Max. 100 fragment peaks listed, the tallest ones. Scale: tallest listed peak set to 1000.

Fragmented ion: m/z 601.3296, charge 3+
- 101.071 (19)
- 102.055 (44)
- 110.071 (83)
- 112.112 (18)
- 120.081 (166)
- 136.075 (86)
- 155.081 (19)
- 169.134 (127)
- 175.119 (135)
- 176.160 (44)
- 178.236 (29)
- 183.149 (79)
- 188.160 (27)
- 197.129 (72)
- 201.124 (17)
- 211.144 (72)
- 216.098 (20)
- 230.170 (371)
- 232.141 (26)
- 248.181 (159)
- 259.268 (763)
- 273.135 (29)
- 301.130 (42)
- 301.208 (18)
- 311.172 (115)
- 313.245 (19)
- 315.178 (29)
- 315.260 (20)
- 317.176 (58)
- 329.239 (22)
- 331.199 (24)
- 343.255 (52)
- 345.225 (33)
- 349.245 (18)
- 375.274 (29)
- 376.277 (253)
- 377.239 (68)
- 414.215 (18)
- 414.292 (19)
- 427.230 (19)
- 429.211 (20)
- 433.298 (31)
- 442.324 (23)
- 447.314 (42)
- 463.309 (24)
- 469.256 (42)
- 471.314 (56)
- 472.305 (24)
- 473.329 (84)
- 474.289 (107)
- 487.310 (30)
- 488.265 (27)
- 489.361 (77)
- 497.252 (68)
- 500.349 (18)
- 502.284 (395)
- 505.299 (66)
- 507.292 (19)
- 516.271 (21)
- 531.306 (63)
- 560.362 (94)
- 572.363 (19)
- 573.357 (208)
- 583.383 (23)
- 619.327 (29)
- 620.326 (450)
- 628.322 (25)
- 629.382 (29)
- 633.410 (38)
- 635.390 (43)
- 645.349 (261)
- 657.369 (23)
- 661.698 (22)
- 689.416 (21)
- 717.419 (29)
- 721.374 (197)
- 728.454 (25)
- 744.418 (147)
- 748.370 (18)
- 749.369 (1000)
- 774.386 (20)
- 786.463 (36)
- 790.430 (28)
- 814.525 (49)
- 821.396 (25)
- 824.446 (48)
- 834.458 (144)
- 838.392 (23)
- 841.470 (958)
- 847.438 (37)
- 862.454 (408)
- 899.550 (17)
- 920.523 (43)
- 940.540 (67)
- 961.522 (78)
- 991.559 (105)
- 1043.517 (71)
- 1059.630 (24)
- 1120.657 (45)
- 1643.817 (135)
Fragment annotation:
* 101.071 = imm Q
* 102.055 = imm E
* 120.081 = imm F
* 169.134 = int VP-CO
* 175.119 = y1
* 197.129 = int VP
* 230.170 = whole tag
* 232.141 = y2
* 273.135 = int NW-CO
* 301.130 = int NW
* 311.172 = int PVN
* 345.225 = y3
* 349.245 = a1
* 377.239 = b1
* 414.215 = int NWI
* 497.252 = int PVNW
* 505.299 = b2
* 531.306 = y4
* 620.326 = b3
* 628.322 = y5-NH3
* 645.349 = y5
* 721.374 = a4
* 744.418 = y6
* 749.369 = b4
* 824.446 = y7-NH3
* 834.458 = a5
* 841.470 = y7
* 862.454 = b5
* 940.540 = y8
* 961.522 = b6
Top hit: [TMT6plex]-FQDEIVPVNWIGR (99%)
Modifications: a TMT 6/10/11-plex tag on the N-terminus | Elemental formula: C81[13C]4H129N20[15N]O22 | Precursor error: -3.1 ppm | Matched intensity: 55% | Species: Bacillus subtilis | Measured neutral mass: 1800.967 Da

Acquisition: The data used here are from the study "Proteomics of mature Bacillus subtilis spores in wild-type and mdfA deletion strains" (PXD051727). Derived from Bacillus subtilis PY79. The sample: strain: PY79; material: mature spores; extract: high pH reversed-phase peptide fraction; fraction: 5. Proteins were digested with trypsin. The instrument was Orbitrap Fusion.